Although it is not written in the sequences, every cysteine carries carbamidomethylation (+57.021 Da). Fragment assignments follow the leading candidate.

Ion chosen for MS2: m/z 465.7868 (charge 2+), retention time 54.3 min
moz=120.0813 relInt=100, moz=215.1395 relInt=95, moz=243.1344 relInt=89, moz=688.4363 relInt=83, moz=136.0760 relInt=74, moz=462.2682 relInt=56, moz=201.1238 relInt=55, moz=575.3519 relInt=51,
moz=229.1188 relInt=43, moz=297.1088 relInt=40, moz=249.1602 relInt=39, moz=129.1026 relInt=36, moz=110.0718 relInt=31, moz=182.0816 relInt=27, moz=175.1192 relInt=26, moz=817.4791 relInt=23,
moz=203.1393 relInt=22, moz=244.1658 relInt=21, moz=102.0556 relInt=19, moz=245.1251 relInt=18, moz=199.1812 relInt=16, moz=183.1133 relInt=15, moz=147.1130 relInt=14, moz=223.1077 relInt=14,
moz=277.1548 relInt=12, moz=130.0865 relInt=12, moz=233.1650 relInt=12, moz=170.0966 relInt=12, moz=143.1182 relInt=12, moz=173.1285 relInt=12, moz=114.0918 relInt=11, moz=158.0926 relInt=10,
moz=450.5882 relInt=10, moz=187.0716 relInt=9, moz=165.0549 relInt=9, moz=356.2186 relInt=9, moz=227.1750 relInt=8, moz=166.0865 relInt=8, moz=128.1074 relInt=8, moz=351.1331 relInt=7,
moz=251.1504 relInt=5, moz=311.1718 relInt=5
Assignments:
Imm-E 102.0556
y_1-NH3 158.0926
y_1 175.1192
a_2 215.1395
b_2 243.1344
y_2-NH3 245.1251
b_3 356.2186
y_4 462.2682
y_5 575.3519
y_6 688.4363
y_7 817.4791
Top hit: LELLSLSR (confident)
Calculated monoisotopic mass: 929.5546 Da
Share of listed intensity explained: 41%
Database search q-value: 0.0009
From protein: Carboxypeptidase N subunit 2 (CPN2, A0A9L0SFU2)
Location: 406-413
Neutral mass: 929.559 Da
Residues whose order the peaks leave open: S5-S7

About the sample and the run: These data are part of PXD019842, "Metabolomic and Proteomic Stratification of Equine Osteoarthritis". Derived from Equus caballus. Synovial fluid treated with hyaluronidase and filtered; native or ProteoMiner-depleted; trypsin (plus Lys-C for depleted) digestion; nanoLC Q Exactive, 60, 90 or 120 min gradients. Recorded for this sample: material: synovial fluid; extract: ProteoMiner depleted. Cleavage enzyme: trypsin. Run on Q Exactive.